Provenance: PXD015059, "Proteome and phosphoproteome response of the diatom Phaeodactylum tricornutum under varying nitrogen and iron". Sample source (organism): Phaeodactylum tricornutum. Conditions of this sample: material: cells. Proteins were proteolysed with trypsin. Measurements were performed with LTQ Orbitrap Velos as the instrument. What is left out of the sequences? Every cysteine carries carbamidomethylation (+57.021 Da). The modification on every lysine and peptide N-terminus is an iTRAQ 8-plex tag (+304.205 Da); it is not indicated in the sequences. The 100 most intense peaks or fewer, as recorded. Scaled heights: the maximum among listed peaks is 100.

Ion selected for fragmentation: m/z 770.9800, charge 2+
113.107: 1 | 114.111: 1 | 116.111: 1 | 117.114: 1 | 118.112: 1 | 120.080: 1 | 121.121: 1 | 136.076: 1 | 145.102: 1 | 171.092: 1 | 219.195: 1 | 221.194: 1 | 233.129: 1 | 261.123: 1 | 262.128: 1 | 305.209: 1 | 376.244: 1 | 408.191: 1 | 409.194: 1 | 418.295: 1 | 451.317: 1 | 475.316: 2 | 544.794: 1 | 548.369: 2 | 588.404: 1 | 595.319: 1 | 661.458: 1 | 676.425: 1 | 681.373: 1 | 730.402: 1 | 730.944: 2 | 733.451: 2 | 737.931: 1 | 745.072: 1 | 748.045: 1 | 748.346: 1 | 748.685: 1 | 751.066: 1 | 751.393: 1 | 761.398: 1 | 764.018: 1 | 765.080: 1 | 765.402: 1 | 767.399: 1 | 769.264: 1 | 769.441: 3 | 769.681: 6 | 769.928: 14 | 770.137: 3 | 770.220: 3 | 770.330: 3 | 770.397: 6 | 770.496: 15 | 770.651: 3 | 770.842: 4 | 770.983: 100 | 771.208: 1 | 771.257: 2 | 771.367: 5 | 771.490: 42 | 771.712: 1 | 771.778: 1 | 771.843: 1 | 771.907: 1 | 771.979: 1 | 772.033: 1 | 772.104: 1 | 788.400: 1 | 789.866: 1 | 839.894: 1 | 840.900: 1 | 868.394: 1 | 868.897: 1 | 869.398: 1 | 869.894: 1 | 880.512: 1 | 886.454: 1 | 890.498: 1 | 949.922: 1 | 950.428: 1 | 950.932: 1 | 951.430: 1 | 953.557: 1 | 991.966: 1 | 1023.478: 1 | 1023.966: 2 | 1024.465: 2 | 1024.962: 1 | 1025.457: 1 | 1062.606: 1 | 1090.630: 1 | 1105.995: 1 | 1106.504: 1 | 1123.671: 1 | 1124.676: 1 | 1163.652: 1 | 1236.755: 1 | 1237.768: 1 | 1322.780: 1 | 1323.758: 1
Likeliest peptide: LGLYEPIK
Reliability: 85%
Other candidates: something unlisted (15%)
Calculated mass: 1539.9486 Da; Organism: Phaeodactylum tricornutum
Identified fragments:
  113.107 reporter ion
  114.111 reporter ion
  116.111 reporter ion
  117.114 reporter ion
  118.112 reporter ion
  121.121 reporter ion
  136.076 Imm-Y
  305.209 whole tag
  418.295 b(1)
  451.317 y(1)
  475.316 b(2)
  588.404 b(3)
  661.458 y(3)
  733.451 b(4)-H2O
  770.983 prec++
  880.512 b(5)
  953.557 y(5)
  1090.630 b(7)
  1123.671 y(7)
  1124.676 y(7) M+1